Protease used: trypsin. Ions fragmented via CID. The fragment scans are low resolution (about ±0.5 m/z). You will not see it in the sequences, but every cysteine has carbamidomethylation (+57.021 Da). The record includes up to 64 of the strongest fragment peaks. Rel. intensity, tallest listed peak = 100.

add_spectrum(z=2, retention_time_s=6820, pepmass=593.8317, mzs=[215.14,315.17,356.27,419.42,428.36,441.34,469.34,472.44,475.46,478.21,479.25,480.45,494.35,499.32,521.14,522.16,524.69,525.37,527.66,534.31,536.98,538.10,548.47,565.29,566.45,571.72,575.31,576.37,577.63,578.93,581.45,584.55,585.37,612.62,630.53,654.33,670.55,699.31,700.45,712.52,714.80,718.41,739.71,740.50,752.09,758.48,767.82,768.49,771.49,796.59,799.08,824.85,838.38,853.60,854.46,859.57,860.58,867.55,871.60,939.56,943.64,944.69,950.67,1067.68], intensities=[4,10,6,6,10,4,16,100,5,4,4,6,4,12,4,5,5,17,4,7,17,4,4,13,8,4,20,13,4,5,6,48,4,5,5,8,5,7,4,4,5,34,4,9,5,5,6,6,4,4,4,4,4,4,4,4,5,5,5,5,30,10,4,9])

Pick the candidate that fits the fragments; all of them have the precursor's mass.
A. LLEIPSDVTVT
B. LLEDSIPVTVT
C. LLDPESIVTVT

Option A.

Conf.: 0.99
Matched peaks: 356.27 b3 | 419.42 y4 | 441.34 a4 | 469.34 b4 | 534.31 y5 | 548.47 b5-18 | 566.45 b5 | 584.55 parent-18(2+) | 718.41 y7 | 740.50 a7 | 768.49 b7 | 867.55 b8 | 950.67 b9-18 | 1067.68 b10